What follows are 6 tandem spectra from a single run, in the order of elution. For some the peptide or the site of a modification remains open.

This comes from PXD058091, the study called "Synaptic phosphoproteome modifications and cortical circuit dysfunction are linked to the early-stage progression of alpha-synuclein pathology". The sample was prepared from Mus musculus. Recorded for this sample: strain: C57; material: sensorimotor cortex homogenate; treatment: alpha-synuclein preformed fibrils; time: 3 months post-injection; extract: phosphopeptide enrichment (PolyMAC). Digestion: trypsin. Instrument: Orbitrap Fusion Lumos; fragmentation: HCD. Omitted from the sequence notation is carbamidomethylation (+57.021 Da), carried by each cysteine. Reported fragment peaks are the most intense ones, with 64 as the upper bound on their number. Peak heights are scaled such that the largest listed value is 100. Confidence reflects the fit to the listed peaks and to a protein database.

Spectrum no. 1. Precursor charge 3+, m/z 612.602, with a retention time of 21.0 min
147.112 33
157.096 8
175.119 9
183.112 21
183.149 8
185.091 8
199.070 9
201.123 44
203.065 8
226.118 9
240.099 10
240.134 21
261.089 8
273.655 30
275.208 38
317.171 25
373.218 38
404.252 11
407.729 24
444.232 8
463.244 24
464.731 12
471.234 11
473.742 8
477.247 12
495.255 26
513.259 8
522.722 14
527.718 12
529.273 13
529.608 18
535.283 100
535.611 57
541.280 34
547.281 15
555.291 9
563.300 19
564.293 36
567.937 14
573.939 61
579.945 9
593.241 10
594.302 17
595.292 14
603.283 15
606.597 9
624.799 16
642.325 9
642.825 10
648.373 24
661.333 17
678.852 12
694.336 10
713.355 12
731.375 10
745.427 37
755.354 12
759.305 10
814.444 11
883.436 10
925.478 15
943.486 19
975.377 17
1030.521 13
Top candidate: EVKSS(+79.97)PSES(+79.97)PLMEKK [60%]; or EVKS(+79.97)SPSES(+79.97)PLMEKK [35%]
Too few site-determining ions to place the modification firmly.
From protein: Sodium-dependent phosphate transporter 1 (Slc20a1, Q61609)
Species: Mus musculus
Annotation for the first candidate: 147.112: y1, 275.208: y2, 404.252: y3, 535.283: y4, 648.373: y5, 745.427: y6, 373.218: y6^2+, 814.444: y7-H3PO4, 407.729: y7-H3PO4^2+, 943.486: y8-H3PO4, 1030.521: y9-H3PO4, 564.293: y10-H3PO4^2+, 755.354: y13-H3PO4^2+, 513.259: b5-H3PO4, 593.241: b5-H2O, 201.123: a2, 579.945: parent-H3PO4^3+, 606.597: parent-H2O^3+

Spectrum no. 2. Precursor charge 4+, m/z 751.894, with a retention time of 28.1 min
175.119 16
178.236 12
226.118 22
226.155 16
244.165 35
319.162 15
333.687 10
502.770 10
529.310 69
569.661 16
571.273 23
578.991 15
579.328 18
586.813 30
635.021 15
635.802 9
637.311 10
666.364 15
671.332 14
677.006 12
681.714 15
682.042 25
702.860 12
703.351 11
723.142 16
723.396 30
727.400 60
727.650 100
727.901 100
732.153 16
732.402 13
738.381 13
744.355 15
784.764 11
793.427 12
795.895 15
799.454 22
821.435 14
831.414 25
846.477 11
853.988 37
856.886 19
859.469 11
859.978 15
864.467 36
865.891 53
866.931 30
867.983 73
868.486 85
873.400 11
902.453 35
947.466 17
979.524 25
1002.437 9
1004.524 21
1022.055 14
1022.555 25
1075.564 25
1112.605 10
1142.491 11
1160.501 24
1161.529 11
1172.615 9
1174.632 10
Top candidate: RGHSAQIAKPIRPGQHPAAS(+79.97)PTHPGTVR [90%]
Calculated monoisotopic mass: 3003.5417 Da
Backbone bonds with an ion: 9 of 27
From protein: Kinesin-1 heavy chain (Kif5b, Q61768)
Species: Mus musculus
Residues the ladder does not order: R1-Q6, I7-A8, K9-Q15, P17-A18, A19-S20, P21-T22, P24-V27
Annotation: 175.119: y1, 529.310: y5, 666.364: y6, 333.687: y6^2+, 864.467: y8, 635.802: y12^2+, 637.311: b6, 319.162: b6^2+, 821.435: b8, 799.454: b15^2+, 867.983: b16^2+, 578.991: b16^3+, 635.021: b18^3+, 1004.524: y10-H3PO4, 502.770: y10-H3PO4^2+, 1075.564: y11-H3PO4, 1172.615: y12-H3PO4, 586.813: y12-H3PO4^2+, 979.524: y19-H3PO4^2+, 859.469: b16-NH3^2+, 1022.055: b20-H3PO4^2+, 727.400: parent-H3PO4^4+, 579.328: b16^3+ M+1, 727.650: parent-H3PO4^4+ M+1, 727.901: parent-H3PO4^4+ M+2, 859.978: b16-NH3^2+ M+1, 868.486: b16^2+ M+1, 1022.555: b20-H3PO4^2+ M+1

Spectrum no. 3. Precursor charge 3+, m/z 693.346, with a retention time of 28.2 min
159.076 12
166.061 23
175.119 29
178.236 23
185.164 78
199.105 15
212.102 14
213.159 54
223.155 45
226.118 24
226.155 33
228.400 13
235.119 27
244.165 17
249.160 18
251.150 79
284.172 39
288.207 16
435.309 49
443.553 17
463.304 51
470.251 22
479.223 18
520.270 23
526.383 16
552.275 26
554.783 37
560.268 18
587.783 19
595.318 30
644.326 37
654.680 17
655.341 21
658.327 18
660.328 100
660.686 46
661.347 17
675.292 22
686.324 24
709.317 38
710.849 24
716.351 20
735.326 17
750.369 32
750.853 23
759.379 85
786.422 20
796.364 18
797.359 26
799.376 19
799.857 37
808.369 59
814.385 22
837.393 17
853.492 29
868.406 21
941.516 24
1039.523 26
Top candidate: VILHPTPNS(+79.97)PKQSEWHK [99%]
Calculated monoisotopic mass: 2077.0146 Da
Backbone bonds with an ion: 8 of 16
From protein: Calcium-dependent secretion activator 1 (Cadps, Q80TJ1)
Species: Mus musculus
Residues the ladder does not order: V1-I2, L3-H4, P5-T6, P7-S9, P10-K11, S13-E14, H16-K17
Annotation: 284.172: y2, 470.251: y3, 686.324: y5, 814.385: y6, 1039.523: y8, 520.270: y8^2+, 709.317: y11^2+, 808.369: y13^2+, 213.159: b2, 463.304: b4, 797.359: y6-NH3, 554.783: y9-H3PO4^2+, 660.328: y11-H3PO4^2+, 710.849: y12-H3PO4^2+, 759.379: y13-H3PO4^2+, 799.857: y13-NH3^2+, 941.516: b9-H3PO4, 560.268: b10-NH3^2+, 185.164: a2, 435.309: a4, 660.686: parent-H3PO4^3+, 212.102: internal PN, 223.155: internal LH-CO, 226.155: internal PK, 235.119: internal HP, 251.150: internal LH

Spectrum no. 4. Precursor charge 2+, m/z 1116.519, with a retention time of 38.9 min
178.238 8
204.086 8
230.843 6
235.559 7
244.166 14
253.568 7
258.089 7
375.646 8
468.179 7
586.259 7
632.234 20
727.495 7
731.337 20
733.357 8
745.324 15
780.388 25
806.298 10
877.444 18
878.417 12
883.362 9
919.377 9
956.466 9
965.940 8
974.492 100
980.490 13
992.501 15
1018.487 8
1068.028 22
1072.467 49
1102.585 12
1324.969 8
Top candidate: SSPCSTGEILKPPPPSEGS(+79.97)PK [80%]; or SSPCSTGEILKPPPPS(+79.97)EGSPK [10%]
Too few site-determining ions to place the modification firmly.
From protein: Calmodulin-regulated spectrin-associated protein 3 (Camsap3, Q80VC9)
Species: Mus musculus
Annotation for the first candidate: 244.166: y2, 468.179: y4, 1072.467: y10, 806.298: b8, 919.377: b9, 780.388: y8-H3PO4, 877.444: y9-H3PO4, 974.492: y10-H3PO4, 1102.585: y11-H3PO4, 980.490: y19-H3PO4^2+, 258.089: internal PC, 632.234: internal PCSTGE

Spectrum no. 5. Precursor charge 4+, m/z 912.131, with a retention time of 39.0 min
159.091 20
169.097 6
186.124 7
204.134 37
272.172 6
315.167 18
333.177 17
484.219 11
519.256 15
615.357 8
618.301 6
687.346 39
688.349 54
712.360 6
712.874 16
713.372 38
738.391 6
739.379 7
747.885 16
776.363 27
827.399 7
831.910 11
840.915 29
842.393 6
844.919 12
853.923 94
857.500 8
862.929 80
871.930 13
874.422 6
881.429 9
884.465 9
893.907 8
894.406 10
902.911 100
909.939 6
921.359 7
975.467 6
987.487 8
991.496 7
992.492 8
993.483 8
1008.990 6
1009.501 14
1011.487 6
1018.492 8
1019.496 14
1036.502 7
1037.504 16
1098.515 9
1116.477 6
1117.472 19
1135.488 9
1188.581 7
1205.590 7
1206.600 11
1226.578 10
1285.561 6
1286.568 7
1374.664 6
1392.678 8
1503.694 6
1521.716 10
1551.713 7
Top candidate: no confident match

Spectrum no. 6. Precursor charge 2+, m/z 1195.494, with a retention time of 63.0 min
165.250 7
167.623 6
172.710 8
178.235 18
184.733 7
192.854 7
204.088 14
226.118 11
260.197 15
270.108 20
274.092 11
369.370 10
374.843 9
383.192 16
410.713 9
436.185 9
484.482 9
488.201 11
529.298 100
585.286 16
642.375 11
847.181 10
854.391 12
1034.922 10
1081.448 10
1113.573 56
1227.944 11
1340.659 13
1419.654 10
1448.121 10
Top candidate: SDDGLSAAS(+79.97)S(+79.97)PEPGTSELPGDLK [25%]; or SDDGLS(+79.97)AASS(+79.97)PEPGTSELPGDLK [20%]; or SDDGLS(+79.97)AAS(+79.97)SPEPGTSELPGDLK [5%]; or S(+79.97)DDGLSAASS(+79.97)PEPGTSELPGDLK [5%]
Too few site-determining ions to place the modification firmly.
Annotation for the first candidate: 260.197: y2, 529.298: y5, 642.375: y6, 1113.573: y11, 488.201: b5, 270.108: internal PGD, 383.192: internal LPGD, 585.286: internal PGTSEL